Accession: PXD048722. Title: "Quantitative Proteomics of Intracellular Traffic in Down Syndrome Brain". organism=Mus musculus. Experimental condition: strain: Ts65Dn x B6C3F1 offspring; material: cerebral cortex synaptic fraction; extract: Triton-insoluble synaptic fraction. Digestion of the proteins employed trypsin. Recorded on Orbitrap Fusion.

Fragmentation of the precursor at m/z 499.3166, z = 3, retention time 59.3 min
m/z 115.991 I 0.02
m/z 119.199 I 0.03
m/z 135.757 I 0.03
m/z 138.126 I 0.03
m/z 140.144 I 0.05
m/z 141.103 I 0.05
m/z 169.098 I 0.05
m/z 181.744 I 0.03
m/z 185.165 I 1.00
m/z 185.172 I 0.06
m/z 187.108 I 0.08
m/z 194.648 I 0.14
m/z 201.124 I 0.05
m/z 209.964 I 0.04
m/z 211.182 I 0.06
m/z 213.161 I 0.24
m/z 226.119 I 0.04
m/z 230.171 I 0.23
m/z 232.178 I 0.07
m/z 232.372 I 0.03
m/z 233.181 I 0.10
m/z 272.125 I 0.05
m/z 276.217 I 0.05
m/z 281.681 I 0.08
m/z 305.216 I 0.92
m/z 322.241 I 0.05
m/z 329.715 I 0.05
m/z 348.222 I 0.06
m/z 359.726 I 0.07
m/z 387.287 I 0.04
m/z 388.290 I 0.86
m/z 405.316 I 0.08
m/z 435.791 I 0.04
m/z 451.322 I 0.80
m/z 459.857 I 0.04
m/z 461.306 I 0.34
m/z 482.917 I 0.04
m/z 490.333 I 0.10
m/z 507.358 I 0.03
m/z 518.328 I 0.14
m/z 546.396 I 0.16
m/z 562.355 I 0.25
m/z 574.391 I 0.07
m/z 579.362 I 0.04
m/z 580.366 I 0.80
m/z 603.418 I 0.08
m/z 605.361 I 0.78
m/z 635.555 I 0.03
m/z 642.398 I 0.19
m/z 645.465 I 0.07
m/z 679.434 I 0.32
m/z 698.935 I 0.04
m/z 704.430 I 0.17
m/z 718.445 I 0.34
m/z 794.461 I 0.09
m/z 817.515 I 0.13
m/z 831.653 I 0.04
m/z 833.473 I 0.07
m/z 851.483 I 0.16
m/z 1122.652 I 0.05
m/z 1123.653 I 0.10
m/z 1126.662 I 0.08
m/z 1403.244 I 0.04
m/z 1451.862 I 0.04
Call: VLK[TMTpro]GDVEK[TMTpro]
Confidence: 0.99
PTMs: a TMTpro tag on K3 and a TMTpro tag on K8; Formula: C55[13C]14H120N12[15N]4O19; Monoisotopic mass: 1494.9267 Da; Intensity explained: 66%; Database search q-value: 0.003; Organism: Mus musculus
Assigned peaks:
ion	m/z
y1	451.322
y2	580.366
y3	679.434
y4	794.461
y5	851.483
y6^2	642.398
y7^2	698.935
b2	213.161
b3	645.465
b5	817.515
y2-H2O	562.355
y2-H2O^2	281.681
y5-H2O	833.473
a2	185.165
int(GDV)	272.125
int(K[TMTpro]G)	490.333
int(LK[TMTpro])	546.396
int(LK[TMTpro]G)	603.418
int(K[TMTpro]GD)	605.361
int(K[TMTpro]GDV)	704.430
int(LK[TMTpro]GD)	718.445
whole tag	305.216